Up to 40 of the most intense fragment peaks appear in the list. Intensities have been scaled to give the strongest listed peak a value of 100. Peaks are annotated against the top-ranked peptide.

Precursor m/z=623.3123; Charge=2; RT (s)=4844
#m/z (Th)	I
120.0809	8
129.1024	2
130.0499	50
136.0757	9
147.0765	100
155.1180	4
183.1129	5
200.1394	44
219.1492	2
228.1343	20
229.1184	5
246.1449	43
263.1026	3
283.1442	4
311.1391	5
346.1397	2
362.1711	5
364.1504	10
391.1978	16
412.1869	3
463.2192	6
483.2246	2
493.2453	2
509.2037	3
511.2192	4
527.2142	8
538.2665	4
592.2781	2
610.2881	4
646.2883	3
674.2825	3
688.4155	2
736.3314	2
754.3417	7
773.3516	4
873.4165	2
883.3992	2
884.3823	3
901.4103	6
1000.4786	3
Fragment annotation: 120.0809 (F immonium), 130.0499 (y(1)-NH3), 136.0757 (Y immonium), 147.0765 (y(1)), 200.1394 (a(2)), 228.1343 (b(2)), 229.1184 (y(2)-NH3), 246.1449 (y(2)), 263.1026 (int DF), 283.1442 (int YF-CO), 311.1391 (int YF), 346.1397 (int FTD-H2O), 362.1711 (int DFV), 364.1504 (int FTD), 391.1978 (b(3)), 412.1869 (int YFT), 463.2192 (int TDFV), 511.2192 (int FTDF), 527.2142 (int YFTD), 538.2665 (b(4)), 736.3314 (b(6)-H2O), 754.3417 (b(6)), 873.4165 (a(7)), 883.3992 (b(7)-H2O), 884.3823 (b(7)-NH3), 901.4103 (b(7)), 1000.4786 (b(8))
Likeliest peptide: NIYFTDFVVQ
Confidence: 0.99
PTMs: none
Chemical formula: C60H84N12O17
Intensity explained: 91%
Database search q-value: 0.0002
Measured neutral mass: 1244.610 Da
Order not fixed by the main ion series: N1-I2, T5-D6

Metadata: Organisms in this study: Sulfurospirillum multivorans and Sulfurospirillum cavolei NBRC 109482. Recorded for this sample: material: cells; extract: crude extract, short SDS gel cleanup. Digestion: trypsin. MS instrument: Orbitrap Fusion | fragmentation: HCD.